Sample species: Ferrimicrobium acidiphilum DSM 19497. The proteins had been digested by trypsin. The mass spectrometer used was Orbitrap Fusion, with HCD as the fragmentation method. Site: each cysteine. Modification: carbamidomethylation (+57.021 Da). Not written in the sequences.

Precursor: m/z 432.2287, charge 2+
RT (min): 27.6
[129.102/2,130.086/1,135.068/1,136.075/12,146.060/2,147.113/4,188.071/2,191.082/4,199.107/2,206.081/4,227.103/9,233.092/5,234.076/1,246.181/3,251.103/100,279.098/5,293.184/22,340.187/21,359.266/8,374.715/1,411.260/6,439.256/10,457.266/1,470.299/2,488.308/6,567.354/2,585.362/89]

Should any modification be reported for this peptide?
The answer is no.

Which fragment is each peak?
129.102 = y1-H2O | 130.086 = y1-NH3 | 136.075 = immonium Y | 147.113 = y1 | 199.107 = internal PE-CO | 227.103 = internal PE | 246.181 = y2 | 251.103 = a2 | 279.098 = b2 | 293.184 = y5²⁺ | 340.187 = internal PEL | 359.266 = y3 | 374.715 = y6²⁺ | 439.256 = internal PELV | 470.299 = y4-H2O | 488.308 = y4 | 567.354 = y5-H2O | 585.362 = y5

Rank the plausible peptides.
DYPELVK
Chance of being right: 0.99

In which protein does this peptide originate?
FeS cluster assembly protein SufB (sufB, A0A0D8FY05), residues 153 to 159.

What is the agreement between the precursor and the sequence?
The m/z calculates to 432.2291, so the error is -0.9 ppm.

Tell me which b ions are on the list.
b2.